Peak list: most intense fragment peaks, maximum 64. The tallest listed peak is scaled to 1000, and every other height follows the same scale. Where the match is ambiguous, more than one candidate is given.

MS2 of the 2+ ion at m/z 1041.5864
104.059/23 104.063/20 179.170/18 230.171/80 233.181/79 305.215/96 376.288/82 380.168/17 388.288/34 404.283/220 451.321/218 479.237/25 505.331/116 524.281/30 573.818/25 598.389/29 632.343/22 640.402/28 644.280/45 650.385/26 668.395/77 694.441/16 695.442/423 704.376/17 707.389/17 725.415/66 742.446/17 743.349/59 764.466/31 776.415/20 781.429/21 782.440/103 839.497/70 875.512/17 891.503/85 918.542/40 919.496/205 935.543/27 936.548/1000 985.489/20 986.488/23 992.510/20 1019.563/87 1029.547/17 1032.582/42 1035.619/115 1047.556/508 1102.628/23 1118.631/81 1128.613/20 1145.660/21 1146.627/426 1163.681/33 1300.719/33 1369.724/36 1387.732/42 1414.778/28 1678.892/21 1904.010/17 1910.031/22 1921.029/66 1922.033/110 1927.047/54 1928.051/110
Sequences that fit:
1) [TMTpro]-VTYGGHQVPGSPFK[TMTpro] 0.99
Modifications: a TMTpro tag on the N-terminus and a TMTpro tag on K14; Formula: C84[13C]14H150N20[15N]4O25; Monoisotopic mass: 2081.1555 Da; Mass error: +1.3 ppm; Share of listed intensity explained: 81%; Cleavages seen: 12 of 13; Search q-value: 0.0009; Species: Homo sapiens; Precursor neutral mass: 2081.158 Da; Cleavage: one end was not made by the enzyme; Order not shown by the fragments: G10-S11
Labelled peaks: whole tag = 305.22, a1 = 376.29, int GGHQ = 380.17, b1 = 404.28, y1 = 451.32, b2 = 505.33, b7^2+ = 524.28, b8^2+ = 573.82, y2 = 598.39, a3 = 640.40, b3-H2O = 650.39, b3 = 668.40, y3 = 695.44, b4 = 725.42, y4-H2O = 764.47, b5 = 782.44, y5 = 839.50, a6 = 891.50, y6-H2O = 918.54, b6 = 919.50, y6 = 936.55, a7 = 1019.56, b7-H2O = 1029.55, prec-H2O^2+ = 1032.58, y7 = 1035.62, b7 = 1047.56, a8 = 1118.63, b8-H2O = 1128.61, y8-H2O = 1145.66, b8 = 1146.63, y8 = 1163.68, b11-H2O = 1369.72, b11 = 1387.73, y11 = 1414.78, y13 = 1678.89

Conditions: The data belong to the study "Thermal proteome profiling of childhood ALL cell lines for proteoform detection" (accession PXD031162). The material is from Homo sapiens. Sample conditions: material: cells; health: childhood B cell precursor acute lymphoblastic leukemia; extract: soluble protein after heat treatment; fraction: 57. The digestion used trypsin. MS instrument: Q Exactive HF | fragmentation: HCD.